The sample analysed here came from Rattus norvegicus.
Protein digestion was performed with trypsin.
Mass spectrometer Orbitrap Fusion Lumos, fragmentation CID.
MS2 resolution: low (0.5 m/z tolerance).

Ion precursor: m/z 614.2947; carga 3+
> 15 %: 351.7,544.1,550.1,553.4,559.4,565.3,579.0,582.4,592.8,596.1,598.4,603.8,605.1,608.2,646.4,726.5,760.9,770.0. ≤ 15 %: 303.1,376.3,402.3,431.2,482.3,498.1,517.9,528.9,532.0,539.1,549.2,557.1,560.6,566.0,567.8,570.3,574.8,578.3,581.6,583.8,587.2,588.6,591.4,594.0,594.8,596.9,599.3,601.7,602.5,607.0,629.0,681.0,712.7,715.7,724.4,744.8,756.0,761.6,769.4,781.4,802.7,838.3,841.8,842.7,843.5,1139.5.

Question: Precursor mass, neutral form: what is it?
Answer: Using (m/z − 1.00728) × 3, the mass is 1839.862 Da.

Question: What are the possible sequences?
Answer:
1. [+229.1629]-K[+229.1629]DTC[+57.0215]AQEC[+57.0215]SHF (0.99)

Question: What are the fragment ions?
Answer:
303.1 → y2
351.7 → b2++
402.3 → b3++
482.3 → b4++
517.9 → b5++
550.1 → y4
559.4 → a1
570.3 → y9++
581.6 → b6++
646.4 → b7++
726.5 → b8++
760.9 → b9-H2O++
770.0 → b9++
838.3 → b10++
1139.5 → y9

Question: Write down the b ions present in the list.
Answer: b2, b3, b4, b5, b6, b7, b8, b9 and b10.

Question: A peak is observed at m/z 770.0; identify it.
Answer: m/z 770.0 is assigned as b9++, that is, the first 9 residues (KDTCAQECS), charge 2+.

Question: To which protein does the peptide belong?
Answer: Integrin beta-1 (Itgb1, P49134), residues 659 to 669.

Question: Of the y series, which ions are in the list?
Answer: y2, y4 and y9.